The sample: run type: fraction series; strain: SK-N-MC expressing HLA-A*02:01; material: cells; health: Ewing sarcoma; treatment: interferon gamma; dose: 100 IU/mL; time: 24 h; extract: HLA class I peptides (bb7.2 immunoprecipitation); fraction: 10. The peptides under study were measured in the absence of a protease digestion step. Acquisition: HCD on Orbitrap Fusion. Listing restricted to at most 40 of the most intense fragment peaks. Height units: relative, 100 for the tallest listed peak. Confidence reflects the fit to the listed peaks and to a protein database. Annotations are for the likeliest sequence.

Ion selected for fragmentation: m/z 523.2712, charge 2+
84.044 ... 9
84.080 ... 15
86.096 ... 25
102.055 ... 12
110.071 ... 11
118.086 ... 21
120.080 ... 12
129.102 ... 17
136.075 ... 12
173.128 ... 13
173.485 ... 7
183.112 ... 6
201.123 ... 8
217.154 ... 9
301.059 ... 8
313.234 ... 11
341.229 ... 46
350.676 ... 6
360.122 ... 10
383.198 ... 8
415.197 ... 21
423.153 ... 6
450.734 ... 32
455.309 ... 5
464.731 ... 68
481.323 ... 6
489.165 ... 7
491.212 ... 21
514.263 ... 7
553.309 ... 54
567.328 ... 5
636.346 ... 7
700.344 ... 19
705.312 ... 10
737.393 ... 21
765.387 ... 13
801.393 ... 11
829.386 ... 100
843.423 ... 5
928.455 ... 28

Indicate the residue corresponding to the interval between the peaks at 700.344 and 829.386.
Delta = 129.042; match: glutamate (E) (residue mass 129.043).

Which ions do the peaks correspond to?
b7: 829.39
b8 2+: 464.73
b5: 553.31
b3: 341.23
b8: 928.46
imm L/I: 86.10
b7 2+: 415.20
y1: 118.09
b6: 700.34
b7-CH4SO: 765.39
imm E: 102.06
a7: 801.39
a3: 313.23
y6: 705.31
internal-PDM(ox): 360.12
y2: 217.15
imm E-H2O: 84.04
internal-PDM(ox)E: 489.17
precursor-H2O 2+: 514.26
b6-CH4SO: 636.35
b6 2+: 350.68

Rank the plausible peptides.
RALPDM(ox)EVV, confident, 99%

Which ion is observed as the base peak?
The ion b7 accounts for m/z 829.386: the first 7 residues (RALPDME), charge 1+.

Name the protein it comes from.
Cytoplasmic dynein 1 heavy chain 1 (DYNC1H1, Q14204), residues 2610 to 2618.

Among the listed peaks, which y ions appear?
y1, y2 and y6.

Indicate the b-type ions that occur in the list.
b3, b5, b6, b7 and b8.